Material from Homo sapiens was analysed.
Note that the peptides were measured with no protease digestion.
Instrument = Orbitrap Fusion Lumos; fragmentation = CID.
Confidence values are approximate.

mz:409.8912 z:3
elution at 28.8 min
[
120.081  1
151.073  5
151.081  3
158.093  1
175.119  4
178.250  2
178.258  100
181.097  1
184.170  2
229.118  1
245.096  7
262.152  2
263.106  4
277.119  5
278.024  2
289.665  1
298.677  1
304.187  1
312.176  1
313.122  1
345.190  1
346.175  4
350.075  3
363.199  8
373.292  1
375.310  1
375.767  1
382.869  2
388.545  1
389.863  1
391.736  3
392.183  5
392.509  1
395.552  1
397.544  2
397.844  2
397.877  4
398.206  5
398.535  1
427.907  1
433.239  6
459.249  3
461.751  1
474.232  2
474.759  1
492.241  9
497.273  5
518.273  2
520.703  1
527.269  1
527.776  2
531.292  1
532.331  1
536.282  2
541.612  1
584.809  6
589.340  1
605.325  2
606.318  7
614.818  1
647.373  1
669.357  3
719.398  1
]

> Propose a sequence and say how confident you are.
RRYFLETSR (99%)

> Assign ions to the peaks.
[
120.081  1 imm F
151.073  5 unknown
151.081  3 unknown
158.093  1 y1-NH3
175.119  4 y1
178.250  2 unknown
178.258  100 unknown
181.097  1 unknown
184.170  2 unknown
229.118  1 unknown
245.096  7 unknown
262.152  2 y2
263.106  4 unknown
277.119  5 unknown
278.024  2 unknown
289.665  1 unknown
298.677  1 unknown
304.187  1 unknown
312.176  1 b4^2+
313.122  1 unknown
345.190  1 y3-H2O
346.175  4 y3-NH3
350.075  3 unknown
363.199  8 y3
373.292  1 unknown
375.310  1 unknown
375.767  1 unknown
382.869  2 unknown
388.545  1 unknown
389.863  1 unknown
391.736  3 unknown
392.183  5 unknown
392.509  1 unknown
395.552  1 unknown
397.544  2 unknown
397.844  2 unknown
397.877  4 unknown
398.206  5 unknown
398.535  1 unknown
427.907  1 unknown
433.239  6 b6^2+
459.249  3 b3-NH3
461.751  1 unknown
474.232  2 y4-H2O
474.759  1 b7-H2O^2+
492.241  9 y4
497.273  5 unknown
518.273  2 b8-H2O^2+
520.703  1 unknown
527.269  1 unknown
527.776  2 y8-NH3^2+
531.292  1 unknown
532.331  1 unknown
536.282  2 y8^2+
541.612  1 unknown
584.809  6 unknown
589.340  1 unknown
605.325  2 y5
606.318  7 b4-NH3
614.818  1 unknown
647.373  1 unknown
669.357  3 unknown
719.398  1 b5-NH3
]

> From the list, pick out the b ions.
b4 and b6.

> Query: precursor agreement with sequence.
m/z (calc) = 409.8913; error = -0.2 ppm.

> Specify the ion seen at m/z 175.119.
m/z 175.119 = y1; the last residue (R), charge 1+.